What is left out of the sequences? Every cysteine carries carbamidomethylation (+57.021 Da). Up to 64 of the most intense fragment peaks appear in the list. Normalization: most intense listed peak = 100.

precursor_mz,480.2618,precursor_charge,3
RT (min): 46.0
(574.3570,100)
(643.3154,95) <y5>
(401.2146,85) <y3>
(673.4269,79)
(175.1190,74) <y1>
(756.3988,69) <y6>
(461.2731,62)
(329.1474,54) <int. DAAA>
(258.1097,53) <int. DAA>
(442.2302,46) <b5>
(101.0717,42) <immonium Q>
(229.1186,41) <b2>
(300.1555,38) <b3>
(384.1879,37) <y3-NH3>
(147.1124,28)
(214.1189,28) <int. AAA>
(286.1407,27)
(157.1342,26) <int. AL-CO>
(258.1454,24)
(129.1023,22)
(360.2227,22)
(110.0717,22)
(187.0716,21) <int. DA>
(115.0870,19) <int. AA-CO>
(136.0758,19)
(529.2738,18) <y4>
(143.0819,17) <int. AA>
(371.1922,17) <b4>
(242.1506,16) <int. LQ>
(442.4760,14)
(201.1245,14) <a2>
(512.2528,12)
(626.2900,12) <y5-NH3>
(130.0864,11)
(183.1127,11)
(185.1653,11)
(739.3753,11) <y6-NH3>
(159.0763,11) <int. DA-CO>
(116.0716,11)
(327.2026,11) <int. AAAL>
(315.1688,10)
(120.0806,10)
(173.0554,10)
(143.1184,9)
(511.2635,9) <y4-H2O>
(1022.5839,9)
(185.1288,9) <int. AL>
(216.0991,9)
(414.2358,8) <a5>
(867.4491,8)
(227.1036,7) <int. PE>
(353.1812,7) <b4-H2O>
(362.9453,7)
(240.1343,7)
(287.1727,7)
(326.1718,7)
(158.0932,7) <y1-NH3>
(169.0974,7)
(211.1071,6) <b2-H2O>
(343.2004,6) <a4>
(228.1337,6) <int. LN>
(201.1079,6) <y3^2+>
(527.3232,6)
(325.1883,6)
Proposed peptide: LDAAALQLNQPER [firm, 99%]
PTMs: none; Chemical formula: C61H103N19O21; Monoisotopic mass: 1437.7576 Da; Intensity explained: 61%; Backbone bonds with an ion: 9 of 12; Protein match: Ig-like domain-containing protein (HMPREF9195_00510, A0AA87TFS6); Neutral mass: 1437.764 Da

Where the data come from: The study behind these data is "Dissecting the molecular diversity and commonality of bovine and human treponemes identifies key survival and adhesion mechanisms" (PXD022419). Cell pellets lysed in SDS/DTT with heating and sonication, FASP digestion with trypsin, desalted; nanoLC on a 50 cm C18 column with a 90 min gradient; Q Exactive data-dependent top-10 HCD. The sample: material: cell pellet. The enzyme used for digestion was trypsin. Acquisition instrument: Q Exactive.